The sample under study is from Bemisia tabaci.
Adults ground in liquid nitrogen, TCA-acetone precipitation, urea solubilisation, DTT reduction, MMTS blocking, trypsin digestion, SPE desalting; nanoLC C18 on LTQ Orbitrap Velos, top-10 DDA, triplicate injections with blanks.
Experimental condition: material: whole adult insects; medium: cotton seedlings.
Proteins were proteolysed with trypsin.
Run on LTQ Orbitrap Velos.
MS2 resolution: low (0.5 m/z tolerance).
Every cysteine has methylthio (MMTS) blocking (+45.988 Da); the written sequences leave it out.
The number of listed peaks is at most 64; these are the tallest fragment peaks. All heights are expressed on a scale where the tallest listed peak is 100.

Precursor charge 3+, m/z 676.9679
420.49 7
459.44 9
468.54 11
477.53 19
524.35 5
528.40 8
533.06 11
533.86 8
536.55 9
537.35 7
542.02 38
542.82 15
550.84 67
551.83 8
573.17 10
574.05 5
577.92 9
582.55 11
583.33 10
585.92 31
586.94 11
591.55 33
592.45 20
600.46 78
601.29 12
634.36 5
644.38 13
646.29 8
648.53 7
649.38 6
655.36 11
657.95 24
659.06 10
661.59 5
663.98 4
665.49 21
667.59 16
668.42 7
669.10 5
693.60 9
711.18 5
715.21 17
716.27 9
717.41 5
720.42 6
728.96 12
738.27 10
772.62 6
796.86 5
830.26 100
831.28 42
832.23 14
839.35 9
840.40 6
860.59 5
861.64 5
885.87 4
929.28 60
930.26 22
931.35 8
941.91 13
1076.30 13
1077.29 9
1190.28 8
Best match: AGSKHDAATNFVDAANCYK (0.99)
Modified residues: only the fixed ones; Molecular formula: C85H129N25O29S2; Calculated monoisotopic mass: 2027.8829 Da; Precursor mass error: -0.5 ppm; Matched intensity: 58%; Source protein: Alpha-soluble NSF attachment protein (BEMITA_LOCUS9372, A0A9P0AD84); Location: 119-137; Organism: Bemisia tabaci; Stretches of unproven order: A1-G2, S3-A8, N16-C17, Y18-K19
Identified fragments:
  477.53 b10^2
  550.84 b11^2
  573.17 y4
  574.05 y4 isotope
  600.46 b12^2
  634.36 y17^3
  644.38 y5
  646.29 y11^2
  657.95 b13^2
  693.60 b14^2
  715.21 y6
  716.27 y6 isotope
  728.96 b15^2
  738.27 b8
  830.26 y7
  831.28 y7 isotope
  839.35 b9
  840.40 b9 isotope
  860.59 b17^2
  929.28 y8
  930.26 y8 isotope
  941.91 b18^2 or y17-H2O^2
  1076.30 y9
  1077.29 y9 isotope
  1190.28 y10